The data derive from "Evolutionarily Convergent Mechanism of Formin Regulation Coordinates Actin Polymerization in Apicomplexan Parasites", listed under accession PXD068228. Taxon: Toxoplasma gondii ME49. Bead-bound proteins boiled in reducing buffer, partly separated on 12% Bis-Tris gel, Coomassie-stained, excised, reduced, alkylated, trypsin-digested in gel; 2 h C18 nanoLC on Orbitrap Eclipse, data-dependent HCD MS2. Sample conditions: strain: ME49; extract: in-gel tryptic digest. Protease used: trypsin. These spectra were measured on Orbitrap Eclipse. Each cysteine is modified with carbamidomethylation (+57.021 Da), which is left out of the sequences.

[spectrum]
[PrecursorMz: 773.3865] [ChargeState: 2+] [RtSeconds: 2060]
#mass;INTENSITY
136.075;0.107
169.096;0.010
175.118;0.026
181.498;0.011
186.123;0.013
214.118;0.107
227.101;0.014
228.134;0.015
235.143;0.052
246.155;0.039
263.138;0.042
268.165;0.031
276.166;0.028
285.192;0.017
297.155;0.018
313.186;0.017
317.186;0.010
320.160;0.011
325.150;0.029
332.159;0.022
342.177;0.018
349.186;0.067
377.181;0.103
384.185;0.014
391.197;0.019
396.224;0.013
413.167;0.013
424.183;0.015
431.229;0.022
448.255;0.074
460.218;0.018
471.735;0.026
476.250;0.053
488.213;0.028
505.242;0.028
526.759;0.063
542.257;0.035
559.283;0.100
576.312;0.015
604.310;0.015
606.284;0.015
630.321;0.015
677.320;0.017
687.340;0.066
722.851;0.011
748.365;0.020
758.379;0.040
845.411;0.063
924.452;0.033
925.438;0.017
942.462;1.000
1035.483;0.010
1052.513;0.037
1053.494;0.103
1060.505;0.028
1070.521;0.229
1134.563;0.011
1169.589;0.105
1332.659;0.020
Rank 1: GGVYVQPSAGAPSEAR, secure, 99%
Molecular formula: C66H104N20O23
Calculated monoisotopic mass: 1544.7583 Da
Precursor error: +0.1 ppm
Matched intensity: 86%
Backbone bonds with an ion: 11 of 15
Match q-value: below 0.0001
Protein: Tyrosine kinase-like (TKL) protein (TGME49_301270, A0A125YK18)
Protein positions: 1284-1299
Species: Toxoplasma gondii
Residues the ladder does not order: G1-V3, P12-E14
Interpreted peaks: 942.462 = y10, 1070.521 = y11, 214.118 = b3, 136.075 = immonium Y, 1169.589 = y12, 1053.494 = y11-NH3, 377.181 = b4, 559.283 = y5, 448.255 = a5, 349.186 = a4, 687.340 = y7, 526.759 = y11-H2O^2, 845.411 = y9, 476.250 = b5, 235.143 = internal VY-CO, 263.138 = internal VY, 758.379 = y8, 246.155 = y2, 1052.513 = y11-H2O, 542.257 = y5-NH3, 924.452 = y10-H2O, 471.735 = y10^2, 175.118 = y1, 1332.659 = y13, 391.197 = internal YVQ, 297.155 = internal AGAP, 925.438 = y10-NH3, 630.321 = y6, 604.310 = b6, 576.312 = a6, 228.134 = internal VQ, 384.185 = internal QPSA, 186.123 = a3, 320.160 = internal GVY, 169.096 = internal AP